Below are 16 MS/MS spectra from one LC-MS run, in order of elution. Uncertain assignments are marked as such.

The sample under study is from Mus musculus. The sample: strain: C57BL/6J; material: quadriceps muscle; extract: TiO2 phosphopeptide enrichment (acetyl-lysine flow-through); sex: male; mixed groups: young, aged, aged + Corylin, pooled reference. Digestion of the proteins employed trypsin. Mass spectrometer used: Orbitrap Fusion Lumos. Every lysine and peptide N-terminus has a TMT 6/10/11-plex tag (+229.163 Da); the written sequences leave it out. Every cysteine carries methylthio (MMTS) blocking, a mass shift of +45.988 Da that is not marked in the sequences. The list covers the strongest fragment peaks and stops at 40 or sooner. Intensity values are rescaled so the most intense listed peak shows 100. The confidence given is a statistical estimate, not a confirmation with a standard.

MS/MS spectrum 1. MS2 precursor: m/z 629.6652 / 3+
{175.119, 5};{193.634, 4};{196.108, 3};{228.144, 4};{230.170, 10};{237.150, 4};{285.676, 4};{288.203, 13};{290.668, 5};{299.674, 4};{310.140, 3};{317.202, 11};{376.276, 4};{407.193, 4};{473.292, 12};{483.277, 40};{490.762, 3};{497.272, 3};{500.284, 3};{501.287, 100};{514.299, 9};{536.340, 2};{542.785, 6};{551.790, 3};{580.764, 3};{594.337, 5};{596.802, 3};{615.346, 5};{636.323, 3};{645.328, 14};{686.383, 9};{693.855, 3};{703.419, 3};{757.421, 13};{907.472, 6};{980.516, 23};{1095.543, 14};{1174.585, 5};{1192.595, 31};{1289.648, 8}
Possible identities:
#1 SPSPPPDGS[-18.0106]PAATPEIR - 85%
#2 anything else - 15%
Share of listed intensity explained: 86%
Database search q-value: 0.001
Ions assigned: y1 (175.119), intact tag (230.170), y2 (288.203), internal-PPD (310.140), b1 (317.202), internal-PPPD (407.193), a3 (473.292), b3-H2O (483.277), y10++ (490.762), y4-NH3 (497.272), b3 (501.287), y4 (514.299), y12++ (596.802), y5 (615.346), y13-H2O++ (636.323), y13++ (645.328), y6 (686.383), y14++ (693.855), y7 (757.421), b7 (907.472), y10 (980.516), y11 (1095.543), y12-H2O (1174.585), y12 (1192.595), y13 (1289.648)

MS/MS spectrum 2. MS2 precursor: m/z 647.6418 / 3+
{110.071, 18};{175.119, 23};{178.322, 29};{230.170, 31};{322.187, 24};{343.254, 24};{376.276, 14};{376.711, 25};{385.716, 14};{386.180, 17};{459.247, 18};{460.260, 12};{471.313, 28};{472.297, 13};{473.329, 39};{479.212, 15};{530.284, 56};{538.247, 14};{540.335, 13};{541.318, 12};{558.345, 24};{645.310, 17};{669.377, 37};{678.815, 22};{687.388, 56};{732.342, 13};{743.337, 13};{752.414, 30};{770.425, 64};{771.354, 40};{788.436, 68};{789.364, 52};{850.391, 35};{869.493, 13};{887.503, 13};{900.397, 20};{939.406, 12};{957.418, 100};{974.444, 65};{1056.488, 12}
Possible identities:
#1 IQSQ[+0.9840]T[+79.9663]VGQGSDAHFR - 90%
Share of listed intensity explained: 72%
Ions assigned: immonium H (110.071), y1 (175.119), intact tag (230.170), y2 (322.187), b1 (343.254), y7-H2O++ (386.180), y3 (459.247), b2 (471.313), y9-NH3++ (479.212), y4 (530.284), b3-H2O (540.335), b3-NH3 (541.318), b3 (558.345), y5 (645.310), b4-H2O (669.377), b4 (687.388), y6 (732.342), b5-H3PO4 (770.425), y7-H2O (771.354), y7 (789.364), b5-H2O (850.391), b6-H3PO4 (869.493), y8-NH3 (900.397), y9-NH3 (957.418), y9 (974.444), y10-NH3 (1056.488)

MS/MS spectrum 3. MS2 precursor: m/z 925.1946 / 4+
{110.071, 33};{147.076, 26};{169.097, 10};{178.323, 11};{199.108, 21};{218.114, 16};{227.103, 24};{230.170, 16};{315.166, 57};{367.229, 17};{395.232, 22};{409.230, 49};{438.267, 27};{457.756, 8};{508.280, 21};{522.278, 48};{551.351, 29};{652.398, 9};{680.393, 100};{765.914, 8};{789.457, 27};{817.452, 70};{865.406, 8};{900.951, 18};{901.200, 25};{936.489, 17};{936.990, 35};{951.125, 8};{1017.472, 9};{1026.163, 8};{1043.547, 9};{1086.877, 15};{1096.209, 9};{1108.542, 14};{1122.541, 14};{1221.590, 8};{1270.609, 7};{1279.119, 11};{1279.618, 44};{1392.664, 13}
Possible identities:
#1 HALEHPEPESEQN[+0.9840]GLERPGSGRET[+79.9663]PQPIPAQ - 75%
#2 HALEHPEPESEQNGLERPGSGRET[+79.9663]PQPIPAQ selected as M+1 - 5%
#3 anything else - 20%
Ions assigned for the first candidate: immonium H (110.071), y1 (147.076), internal-PA (169.097), internal-PE-CO (199.108), y2 (218.114), internal-PE (227.103), intact tag (230.170), y3 (315.166), b1 (367.229), b5++ (409.230), b2 (438.267), b6++ (457.756), y5-NH3 (508.280), b7++ (522.278), b3 (551.351), a4 (652.398), b4 (680.393), a5 (789.457), b5 (817.452), y18-H3PO4++ (936.489), y18-H3PO4++ iso1 (936.990), b7 (1043.547), y24-H3PO4++ (1279.119)

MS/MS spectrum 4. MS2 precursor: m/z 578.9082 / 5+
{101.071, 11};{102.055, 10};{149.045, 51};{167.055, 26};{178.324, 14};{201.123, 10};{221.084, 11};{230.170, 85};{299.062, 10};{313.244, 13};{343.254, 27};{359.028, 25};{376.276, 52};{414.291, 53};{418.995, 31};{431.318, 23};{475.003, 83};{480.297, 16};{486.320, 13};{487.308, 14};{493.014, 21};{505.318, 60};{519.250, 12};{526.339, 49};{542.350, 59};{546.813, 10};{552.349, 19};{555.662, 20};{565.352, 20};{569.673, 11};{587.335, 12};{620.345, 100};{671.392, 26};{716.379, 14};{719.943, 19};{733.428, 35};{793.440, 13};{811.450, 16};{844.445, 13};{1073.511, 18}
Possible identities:
#1 LAQES[-18.0106]TMDVENDKQQLDEK - 15%
#2 LAQEST[-18.0106]MDVENDKQQLDEK - 10%
#3 anything else - 75%
Ions assigned for the first candidate: immonium Q (101.071), immonium E (102.055), intact tag (230.170), b1 (343.254), y1 (376.276), b2 (414.291), y2-H2O (487.308), y2 (505.318), b3 (542.350), internal-NDK (587.335), y3 (620.345), b4 (671.392), internal-ENDK (716.379), y4 (733.428)

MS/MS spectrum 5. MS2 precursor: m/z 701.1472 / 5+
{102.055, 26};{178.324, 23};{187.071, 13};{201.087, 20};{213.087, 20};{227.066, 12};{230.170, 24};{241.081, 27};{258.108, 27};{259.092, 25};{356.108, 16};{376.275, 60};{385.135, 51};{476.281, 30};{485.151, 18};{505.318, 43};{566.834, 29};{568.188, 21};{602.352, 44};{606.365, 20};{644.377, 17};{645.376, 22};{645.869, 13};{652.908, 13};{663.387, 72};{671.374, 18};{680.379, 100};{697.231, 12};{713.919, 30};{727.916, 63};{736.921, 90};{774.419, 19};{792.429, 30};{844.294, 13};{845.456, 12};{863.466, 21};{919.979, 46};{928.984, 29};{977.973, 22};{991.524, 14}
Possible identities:
#1 VTKSEEASS[+79.9663]LPN[+0.9840]GDVAGEAEGAAEGTEK - 90%
Share of listed intensity explained: 73%
Ions assigned: immonium E (102.055), internal-GE (187.071), internal-EA (201.087), internal-PN[+0.9840] (213.087), intact tag (230.170), internal-EE-H2O (241.081), internal-AGE (258.108), internal-EE (259.092), y1 (376.275), internal-PN[+0.9840]GD (385.135), y2 (505.318), b6++ (566.834), b7++ (602.352), y3 (606.365), y4-H2O (645.376), b8++ (645.869), y4 (663.387), b9-H3PO4++ (680.379), b10-H3PO4++ (736.921), y5-H2O (774.419), y5 (792.429), y6-H2O (845.456), y6 (863.466), b14-H3PO4++ (928.984), b14++ (977.973), y8 (991.524)

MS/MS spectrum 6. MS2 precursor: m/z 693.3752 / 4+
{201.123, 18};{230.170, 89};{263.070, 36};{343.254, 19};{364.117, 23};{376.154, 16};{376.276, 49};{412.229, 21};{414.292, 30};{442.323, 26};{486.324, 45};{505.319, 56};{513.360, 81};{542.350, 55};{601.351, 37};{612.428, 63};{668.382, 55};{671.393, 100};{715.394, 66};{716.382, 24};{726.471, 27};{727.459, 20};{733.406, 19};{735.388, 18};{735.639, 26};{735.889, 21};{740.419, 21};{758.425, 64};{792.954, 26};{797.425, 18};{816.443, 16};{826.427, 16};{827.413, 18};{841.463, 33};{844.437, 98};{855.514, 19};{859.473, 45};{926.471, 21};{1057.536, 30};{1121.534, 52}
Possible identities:
#1 VLAVNQ[+0.9840]ENEKLM[+15.9949]EEYEK - 55%
#2 VLAVN[+0.9840]QENEKLM[+15.9949]EEYEK - 35%
#3 VLAVNQEN[+0.9840]EKLM[+15.9949]EEYEK - 5%
Ions assigned for the first candidate: intact tag (230.170), y1 (376.276), b2 (442.323), y2 (505.319), b3 (513.360), internal-NEK (601.351), b4 (612.428), y3 (668.382), b5 (726.471), b10++ (792.954), y4 (797.425), b6 (855.514), y5 (926.471)

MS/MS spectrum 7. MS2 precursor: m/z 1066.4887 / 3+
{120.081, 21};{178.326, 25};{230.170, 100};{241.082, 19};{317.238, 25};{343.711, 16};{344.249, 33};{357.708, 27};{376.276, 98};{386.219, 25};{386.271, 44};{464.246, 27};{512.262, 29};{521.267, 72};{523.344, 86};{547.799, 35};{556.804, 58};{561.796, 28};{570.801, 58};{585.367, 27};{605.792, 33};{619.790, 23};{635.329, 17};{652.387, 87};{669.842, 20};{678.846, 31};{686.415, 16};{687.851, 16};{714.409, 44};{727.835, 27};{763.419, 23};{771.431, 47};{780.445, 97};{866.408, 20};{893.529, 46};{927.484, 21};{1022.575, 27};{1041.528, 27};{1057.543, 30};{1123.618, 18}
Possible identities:
#1 RAGAEGSS[+79.9663]NVFS[+79.9663]MFDQTQ[+0.9840]IQEFK selected as M+1 - 85%
#2 anything else - 15%
Share of listed intensity explained: 71%
Ions assigned: immonium F (120.081), intact tag (230.170), b5++ (357.708), y1 (376.276), b6++ (386.219), b1 (386.271), b8-H3PO4++ (464.246), b9-H3PO4++ (521.267), y2 (523.344), b10-H3PO4++ (570.801), b4 (585.367), b10++ (619.790), y3 (652.387), a5 (686.415), b5 (714.409), b12-H3PO4++ (727.835), y4-NH3 (763.419), b6 (771.431), y4 (780.445), y5 (893.529), b8-H3PO4 (927.484), y6 (1022.575), b9-H3PO4 (1041.528), y7 (1123.618)

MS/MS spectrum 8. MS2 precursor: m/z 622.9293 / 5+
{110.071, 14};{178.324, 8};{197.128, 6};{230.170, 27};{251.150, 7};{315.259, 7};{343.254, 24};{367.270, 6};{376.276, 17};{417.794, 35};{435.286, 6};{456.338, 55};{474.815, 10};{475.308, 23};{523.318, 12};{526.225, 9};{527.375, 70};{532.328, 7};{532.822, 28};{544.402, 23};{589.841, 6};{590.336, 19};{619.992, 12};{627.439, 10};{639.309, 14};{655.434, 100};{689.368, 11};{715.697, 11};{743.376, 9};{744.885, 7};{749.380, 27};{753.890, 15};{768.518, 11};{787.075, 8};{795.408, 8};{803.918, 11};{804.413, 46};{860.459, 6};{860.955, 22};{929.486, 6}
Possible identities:
#1 ILAQITGTEHLTES[+79.9663]ENDN[+0.9840]TKK - 45%
#2 ILAQITGTEHLTES[+79.9663]EN[+0.9840]DNTKK - 40%
Ions assigned for the first candidate: immonium H (110.071), intact tag (230.170), internal-HL (251.150), a1 (315.259), b1 (343.254), y2++ (367.270), y1 (376.276), y3++ (417.794), b2 (456.338), y4++ (475.308), b3 (527.375), y5++ (532.822), y6++ (589.841), a4 (627.439), b4 (655.434), internal-DN[+0.9840]TK (689.368), b5 (768.518), y10-H3PO4++ (803.918), y11-H3PO4++ (860.459)

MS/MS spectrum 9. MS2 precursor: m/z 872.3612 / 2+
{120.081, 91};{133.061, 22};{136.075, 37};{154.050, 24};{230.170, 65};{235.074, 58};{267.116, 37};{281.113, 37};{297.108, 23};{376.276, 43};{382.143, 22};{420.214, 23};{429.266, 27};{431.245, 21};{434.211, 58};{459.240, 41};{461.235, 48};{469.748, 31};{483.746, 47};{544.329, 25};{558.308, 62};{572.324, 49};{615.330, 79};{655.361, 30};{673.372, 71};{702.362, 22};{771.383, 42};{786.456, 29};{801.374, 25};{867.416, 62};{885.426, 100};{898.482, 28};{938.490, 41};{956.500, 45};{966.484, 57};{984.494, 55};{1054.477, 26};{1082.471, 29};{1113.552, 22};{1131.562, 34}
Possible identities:
#1 AGAEGSS[+79.9663]NVFSM[+15.9949]FD - 75%
#2 anything else - 25%
Ions assigned: immonium F (120.081), intact tag (230.170), y2 (281.113), internal-FSM[+15.9949] (382.143), b3 (429.266), b4 (558.308), b5 (615.330), b6 (702.362), b7-H3PO4 (771.383), b8-H3PO4 (885.426), b9-H3PO4 (984.494), a9 (1054.477), b9 (1082.471), b10-H3PO4 (1131.562)

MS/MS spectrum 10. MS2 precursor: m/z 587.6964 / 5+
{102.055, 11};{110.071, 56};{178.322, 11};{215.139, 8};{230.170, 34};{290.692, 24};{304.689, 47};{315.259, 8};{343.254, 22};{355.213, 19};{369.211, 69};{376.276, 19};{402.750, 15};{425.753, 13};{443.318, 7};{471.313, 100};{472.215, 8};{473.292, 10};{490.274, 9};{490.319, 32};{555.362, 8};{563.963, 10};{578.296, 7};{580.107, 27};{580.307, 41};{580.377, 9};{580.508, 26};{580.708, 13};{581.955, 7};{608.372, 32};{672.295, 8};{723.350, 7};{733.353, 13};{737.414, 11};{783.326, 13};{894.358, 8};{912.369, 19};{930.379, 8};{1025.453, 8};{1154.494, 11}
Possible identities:
#1 IQHELEEAEERADIAESQVNK and a calcium ion in place of two protons (+37.947 Da), position not fixed by the fragments - 45%
#2 LQHELEEAEERADIAESQVNK with a calcium ion in place of two protons (+37.947 Da); the site is not settled - 45%
Ions assigned for the first candidate: immonium E (102.055), immonium H (110.071), intact tag (230.170), b3++ (304.689), a1 (315.259), b1 (343.254), b4++ (369.211), y1 (376.276), b5++ (425.753), a2 (443.318), b2 (471.313), internal-ERAD (472.215), y2-NH3 (473.292), b6++ (490.274), y2 (490.319), y8++ (578.296), a3 (580.377), b3 (608.372), y17+++ (733.353), b4 (737.414)

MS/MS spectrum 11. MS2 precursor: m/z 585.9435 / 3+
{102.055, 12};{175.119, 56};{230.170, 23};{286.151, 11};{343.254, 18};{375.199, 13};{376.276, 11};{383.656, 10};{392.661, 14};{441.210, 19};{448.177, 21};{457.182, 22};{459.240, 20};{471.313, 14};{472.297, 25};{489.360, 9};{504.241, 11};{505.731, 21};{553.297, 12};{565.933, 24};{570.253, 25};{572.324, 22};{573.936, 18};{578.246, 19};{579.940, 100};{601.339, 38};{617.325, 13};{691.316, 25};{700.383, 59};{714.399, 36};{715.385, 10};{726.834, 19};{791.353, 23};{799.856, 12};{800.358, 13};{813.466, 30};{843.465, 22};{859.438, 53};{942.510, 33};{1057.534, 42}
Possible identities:
#1 IEELEEEIEAER plus a calcium ion in place of two protons (+37.947 Da), site not determined - 45%
#2 IEELEEELEAER plus a calcium ion in place of two protons (+37.947 Da), site not determined - 45%
Ions assigned for the first candidate: immonium E (102.055), y1 (175.119), intact tag (230.170), y2-H2O (286.151), b1 (343.254), y3 (375.199), y7-H2O++ (448.177), y7++ (457.182), b2 (472.297), y4 (504.241), y9++ (578.246), precursor-H2O+++ (579.940), b3 (601.339), y5 (617.325), b5 (843.465)

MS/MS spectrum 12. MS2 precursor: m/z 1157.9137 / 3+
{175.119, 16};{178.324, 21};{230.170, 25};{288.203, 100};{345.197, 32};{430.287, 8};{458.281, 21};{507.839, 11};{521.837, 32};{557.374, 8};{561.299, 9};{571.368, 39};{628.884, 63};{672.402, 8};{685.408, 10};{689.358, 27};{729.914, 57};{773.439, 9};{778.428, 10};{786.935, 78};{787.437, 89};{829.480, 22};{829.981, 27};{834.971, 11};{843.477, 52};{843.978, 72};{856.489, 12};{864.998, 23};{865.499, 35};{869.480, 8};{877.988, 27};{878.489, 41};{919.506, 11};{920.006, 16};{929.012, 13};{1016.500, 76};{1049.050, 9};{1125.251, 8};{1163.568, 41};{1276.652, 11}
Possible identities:
#1 DLLNKVDSDNLCTEEIFPTEGAGTDLR selected as M+2 - 98%
Share of listed intensity explained: 75%
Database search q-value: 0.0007
Ions assigned: y1 (175.119), intact tag (230.170), y2 (288.203), b1 (345.197), a2 (430.287), b2 (458.281), b5++ (521.837), y5 (561.299), b3 (571.368), b7++ (628.884), b8++ (672.402), b4 (685.408), y7 (689.358), b9++ (729.914), b10-NH3++ (778.428), b10++ (786.935), b10++ iso1 (787.437), b11-NH3++ (834.971), b11++ (843.477), b11++ iso1 (843.978), y10 (1016.500), y11 (1163.568), y12 (1276.652)

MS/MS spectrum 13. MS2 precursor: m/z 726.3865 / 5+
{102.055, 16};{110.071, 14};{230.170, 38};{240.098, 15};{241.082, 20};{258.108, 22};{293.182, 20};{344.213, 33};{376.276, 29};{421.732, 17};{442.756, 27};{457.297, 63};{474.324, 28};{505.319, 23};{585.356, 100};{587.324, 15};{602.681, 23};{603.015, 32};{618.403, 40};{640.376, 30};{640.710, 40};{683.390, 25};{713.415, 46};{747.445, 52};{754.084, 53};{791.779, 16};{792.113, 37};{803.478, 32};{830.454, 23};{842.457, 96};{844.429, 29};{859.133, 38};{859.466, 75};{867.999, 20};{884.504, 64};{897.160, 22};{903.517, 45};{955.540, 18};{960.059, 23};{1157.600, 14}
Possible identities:
#1 NLQQEISDLT[+79.9663]EQIAEGGKHIHELEK selected as M+1 - 85%
#2 NLQQEIS[+79.9663]DLTEQIAEGGKHIHELEK selected as M+1 - 10%
Share of listed intensity explained: 70%
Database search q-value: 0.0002
Ions assigned for the first candidate: immonium E (102.055), immonium H (110.071), intact tag (230.170), internal-QE-H2O (240.098), internal-QE (258.108), b1 (344.213), y1 (376.276), y5++ (442.756), b2 (457.297), y2 (505.319), b3 (585.356), y12+++ (602.681), y12+++ iso1 (603.015), y3 (618.403), y13+++ (640.376), y13+++ iso1 (640.710), b4 (713.415), y4 (747.445), y10++ (803.478), b5 (842.457), y11++ (867.999), y5 (884.504), y12++ (903.517), b6 (955.540), y13++ (960.059), b8 (1157.600)

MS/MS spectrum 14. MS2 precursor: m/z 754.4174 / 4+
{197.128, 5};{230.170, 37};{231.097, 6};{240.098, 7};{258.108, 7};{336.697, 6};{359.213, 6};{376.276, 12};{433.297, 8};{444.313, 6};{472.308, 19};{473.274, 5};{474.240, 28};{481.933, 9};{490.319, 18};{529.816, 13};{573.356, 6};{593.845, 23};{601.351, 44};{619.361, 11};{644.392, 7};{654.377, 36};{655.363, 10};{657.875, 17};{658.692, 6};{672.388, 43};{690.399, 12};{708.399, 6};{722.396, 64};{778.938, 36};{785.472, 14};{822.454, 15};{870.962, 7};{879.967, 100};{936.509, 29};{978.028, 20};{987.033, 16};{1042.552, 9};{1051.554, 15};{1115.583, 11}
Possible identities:
#1 EN[-17.0265]KNLQQEISDLTEQIAEGGK - 10%
#2 ENKN[-17.0265]LQQEISDLTEQIAEGGK - 10%
#3 ENKNLQ[-17.0265]QEISDLTEQIAEGGK - 10%
#4 ENKNLQQ[-17.0265]EISDLTEQIAEGGK - 10%
#5 anything else - 60%
Ions assigned for the first candidate: intact tag (230.170), internal-AEG-H2O (240.098), internal-AEG (258.108), y5-H2O++ (336.697), b1 (359.213), y1 (376.276), y2 (433.297), y3-H2O (472.308), y3 (490.319), y4-H2O (601.351), y4 (619.361), y5-H2O (672.388), y5 (690.399), y6-H2O (785.472), b11++ (870.962), b13++ (978.028), b14++ (1042.552)

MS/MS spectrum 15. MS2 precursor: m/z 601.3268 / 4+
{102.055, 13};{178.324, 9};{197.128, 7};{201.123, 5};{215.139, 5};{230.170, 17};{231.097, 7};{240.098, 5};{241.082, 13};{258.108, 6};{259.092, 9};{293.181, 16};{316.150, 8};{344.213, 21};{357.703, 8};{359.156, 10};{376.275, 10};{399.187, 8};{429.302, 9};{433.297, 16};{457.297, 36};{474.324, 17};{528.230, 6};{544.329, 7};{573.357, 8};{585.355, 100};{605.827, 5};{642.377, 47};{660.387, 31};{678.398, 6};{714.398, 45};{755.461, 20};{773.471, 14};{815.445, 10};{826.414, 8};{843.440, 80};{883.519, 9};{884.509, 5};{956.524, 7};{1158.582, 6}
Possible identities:
#1 NLQEEISDLTEQLGS[-18.0106]TGK - 60%
#2 NLQEEISDLTEQLGST[-18.0106]GK - 30%
Ions assigned for the first candidate: immonium E (102.055), internal-LT-H2O (197.128), internal-IS (201.123), internal-LT (215.139), intact tag (230.170), internal-TE (231.097), internal-QE-H2O (240.098), internal-EE-H2O (241.082), internal-QE (258.108), internal-EE (259.092), y4-H2O++ (293.181), internal-ISD (316.150), b1 (344.213), internal-TEQ (359.156), y1 (376.275), a2 (429.302), y2 (433.297), b2 (457.297), b3 (585.355), y5-H2O (642.377), y5 (660.387), b4 (714.398), y6-H2O (755.461), y6 (773.471), a5 (815.445), b5-NH3 (826.414), b5 (843.440), y7-H2O (883.519), y7-NH3 (884.509), b6 (956.524), b8 (1158.582)

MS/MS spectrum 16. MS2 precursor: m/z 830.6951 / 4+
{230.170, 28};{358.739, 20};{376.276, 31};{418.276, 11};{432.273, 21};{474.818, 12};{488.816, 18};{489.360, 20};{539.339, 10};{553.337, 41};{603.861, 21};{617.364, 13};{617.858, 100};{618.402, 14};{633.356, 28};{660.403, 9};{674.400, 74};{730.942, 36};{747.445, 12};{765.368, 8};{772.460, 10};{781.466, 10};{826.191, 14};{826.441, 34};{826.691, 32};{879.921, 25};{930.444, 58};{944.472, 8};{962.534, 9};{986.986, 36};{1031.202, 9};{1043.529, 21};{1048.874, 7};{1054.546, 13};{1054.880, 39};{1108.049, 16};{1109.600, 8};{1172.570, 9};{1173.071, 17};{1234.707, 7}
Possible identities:
#1 KQ[+0.9840]FLEELLTTQCDRFSQEEIK - 99%
Share of listed intensity explained: 84%
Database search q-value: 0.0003
Ions assigned: intact tag (230.170), b2++ (358.739), y1 (376.276), b3++ (432.273), b4++ (488.816), y2 (489.360), b5++ (553.337), b6++ (617.858), y3 (618.402), y8++ (633.356), b7++ (674.400), b8++ (730.942), y4 (747.445), y10++ (765.368), b9-H2O++ (772.460), b9++ (781.466), precursor-H2O++++ (826.191), precursor-NH3++++ (826.441), precursor-NH3++++ iso1 (826.691), y12++ (879.921), y13++ (930.444), b19+++ (944.472), y6 (962.534), y14++ (986.986), y15++ (1043.529), y16++ (1108.049), y7 (1109.600), y17++ (1172.570), y17++ iso1 (1173.071), b6 (1234.707)